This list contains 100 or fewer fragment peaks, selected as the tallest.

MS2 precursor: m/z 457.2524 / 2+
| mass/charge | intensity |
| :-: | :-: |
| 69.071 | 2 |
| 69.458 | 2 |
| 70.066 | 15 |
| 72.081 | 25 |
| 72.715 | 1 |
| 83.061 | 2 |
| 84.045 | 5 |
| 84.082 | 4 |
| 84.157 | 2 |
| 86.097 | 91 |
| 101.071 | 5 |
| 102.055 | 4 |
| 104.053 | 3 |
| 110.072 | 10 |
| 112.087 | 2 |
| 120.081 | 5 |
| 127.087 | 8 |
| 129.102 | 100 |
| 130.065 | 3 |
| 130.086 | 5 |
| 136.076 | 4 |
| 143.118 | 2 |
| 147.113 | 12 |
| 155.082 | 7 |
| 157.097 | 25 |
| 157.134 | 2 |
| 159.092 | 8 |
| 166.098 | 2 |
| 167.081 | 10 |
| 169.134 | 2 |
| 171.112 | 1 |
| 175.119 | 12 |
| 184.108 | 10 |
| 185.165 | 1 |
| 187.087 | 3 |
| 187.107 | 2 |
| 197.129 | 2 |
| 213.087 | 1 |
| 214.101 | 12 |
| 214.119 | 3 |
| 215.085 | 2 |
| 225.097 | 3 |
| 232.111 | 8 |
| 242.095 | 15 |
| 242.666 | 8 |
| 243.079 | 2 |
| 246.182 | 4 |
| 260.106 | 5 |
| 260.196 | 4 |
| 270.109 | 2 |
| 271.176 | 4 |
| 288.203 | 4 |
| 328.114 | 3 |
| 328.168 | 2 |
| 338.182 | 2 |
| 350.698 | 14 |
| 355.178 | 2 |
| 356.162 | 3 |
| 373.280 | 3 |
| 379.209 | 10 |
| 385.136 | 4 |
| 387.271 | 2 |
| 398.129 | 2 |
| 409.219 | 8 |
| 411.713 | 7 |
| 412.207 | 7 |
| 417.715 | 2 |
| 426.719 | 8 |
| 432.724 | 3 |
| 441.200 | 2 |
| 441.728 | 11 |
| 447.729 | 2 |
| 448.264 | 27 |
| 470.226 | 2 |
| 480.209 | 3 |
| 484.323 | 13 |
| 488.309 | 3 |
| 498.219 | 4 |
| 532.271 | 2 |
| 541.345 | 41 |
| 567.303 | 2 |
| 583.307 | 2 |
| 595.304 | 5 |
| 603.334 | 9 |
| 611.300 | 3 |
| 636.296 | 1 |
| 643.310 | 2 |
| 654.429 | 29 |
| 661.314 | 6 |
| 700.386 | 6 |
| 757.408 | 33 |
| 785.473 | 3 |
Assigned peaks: 147.113 -> y1 +K | 260.196 -> y2 +L | 373.280 -> y3 +L | 488.309 -> y4 +D | 603.334 -> y5 +D | 700.386 -> y6 +P | 350.698 -> y6^2 | 757.408 -> y7 +G | 379.209 -> y7^2 | 157.097 -> b2 +GV | 214.119 -> b3 +G | 130.086 -> y1-17 | 636.296 -> b7-18 | 129.102 -> a2 | 127.087 -> int. GP-28 | 155.082 -> int. GP | 213.087 -> int. PD | 270.109 -> int. GPD | 328.114 -> int. PDD | 385.136 -> int. GPDD | 441.200 -> int. PDDL | 70.066 -> imm. P | 72.081 -> imm. V | 84.082 -> imm. K-17 | 86.097 -> imm. L/I
Proposed sequence: GVGPDDLLK, probability 99%
Theoretical neutral mass: 912.4916 Da
Mass error: -1.5 ppm
Share of listed intensity explained: 50%
Cleavages seen: 7 of 8
From protein: SH3, type 3 domain protein (Pden_3335, A1B7B5)
Location: 27-35
Observed mass: 912.490 Da
Likely also present: QMIGPVLR, 2+, precursor 457.27. Ions: 175.119 -> y1 | 260.106 -> b2 | 288.203 -> y2 | 387.271 -> y3 | 484.323 -> y4 | 541.345 -> y5 | 654.429 -> y6 | 785.473 -> y7

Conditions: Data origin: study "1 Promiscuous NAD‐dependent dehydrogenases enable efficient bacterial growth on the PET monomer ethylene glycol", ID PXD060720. The origin of the sample is Paracoccus denitrificans SD1. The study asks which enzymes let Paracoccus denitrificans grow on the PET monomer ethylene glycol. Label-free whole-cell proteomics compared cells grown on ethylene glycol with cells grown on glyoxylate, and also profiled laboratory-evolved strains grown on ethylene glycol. Conditions of this sample: material: cells. The protease used was trypsin. Peptides were fragmented with HCD and the spectra were recorded on Orbitrap Exploris 480.